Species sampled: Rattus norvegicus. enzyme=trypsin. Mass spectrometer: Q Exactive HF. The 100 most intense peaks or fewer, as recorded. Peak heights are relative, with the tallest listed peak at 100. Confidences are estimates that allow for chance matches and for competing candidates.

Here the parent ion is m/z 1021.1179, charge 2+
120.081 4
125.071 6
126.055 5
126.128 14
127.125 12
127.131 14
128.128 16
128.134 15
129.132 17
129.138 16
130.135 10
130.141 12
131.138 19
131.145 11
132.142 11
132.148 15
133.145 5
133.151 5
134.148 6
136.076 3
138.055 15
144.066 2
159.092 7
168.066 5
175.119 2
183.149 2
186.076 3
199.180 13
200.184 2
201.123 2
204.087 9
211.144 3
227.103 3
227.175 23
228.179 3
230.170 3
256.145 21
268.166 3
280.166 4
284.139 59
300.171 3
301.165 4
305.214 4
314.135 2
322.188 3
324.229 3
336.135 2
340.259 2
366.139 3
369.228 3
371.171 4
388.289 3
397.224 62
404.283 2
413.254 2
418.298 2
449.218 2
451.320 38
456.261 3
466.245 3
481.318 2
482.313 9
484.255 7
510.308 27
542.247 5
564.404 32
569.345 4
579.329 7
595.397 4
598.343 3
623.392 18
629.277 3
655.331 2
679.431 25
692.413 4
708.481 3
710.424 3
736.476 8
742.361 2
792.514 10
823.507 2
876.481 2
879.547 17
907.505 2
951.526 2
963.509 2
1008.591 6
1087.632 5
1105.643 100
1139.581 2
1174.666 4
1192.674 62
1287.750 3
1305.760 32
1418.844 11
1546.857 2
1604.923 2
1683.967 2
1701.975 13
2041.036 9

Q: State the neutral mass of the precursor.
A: Neutral mass = 2 × (m/z − 1.00728) = 2040.221 Da.

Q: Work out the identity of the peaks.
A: 451.320 [y1], 564.404 [y2], 679.431 [y3], 792.514 [y4], 879.547 [y5], 1008.591 [y6], 1105.643 [y7], 1192.674 [y8], 1305.760 [y9], 1418.844 [y10], 1604.923 [y11], 1701.975 [y12], 227.175 [b2], 340.259 [b3], 623.392 [b5], 736.476 [b6], 1087.632 [y7-H2O], 1174.666 [y8-H2O], 1287.750 [y9-H2O], 1683.967 [y12-H2O], 199.180 [a2], 595.397 [a5], 708.481 [a6], 183.149 [internal-IP-CO], 201.123 [internal-LS], 211.144 [internal-IP], 227.103 [internal-PE], 256.145 [internal-PW-CO], 284.139 [internal-PW], 300.171 [internal-WL], 314.135 [internal-SPE], 324.229 [internal-LIP], 397.224 [internal-IPW], 413.254 [internal-WLL], 510.308 [internal-LIPW], 542.247 [internal-PESLD], 655.331 [internal-PESLDI], 159.092 [imm. W], 305.214 [cleaved tag], 126.128 [reporter], 127.125 [reporter], 127.131 [reporter], 128.128 [reporter], 128.134 [reporter], 129.132 [reporter], 129.138 [reporter], 130.135 [reporter], 130.141 [reporter], 131.138 [reporter], 131.145 [reporter], 132.142 [reporter], 132.148 [reporter], 133.145 [reporter], 133.151 [reporter], 134.148 [reporter], 200.184 [a2 M+1], 228.179 [b2 M+1]

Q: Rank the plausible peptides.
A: ILIPWLLSPESLDIK[TMTpro]
Match probability: 0.99

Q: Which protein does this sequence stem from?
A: Atlastin-1 (Atl1, Q6PST4), residues 299 to 313.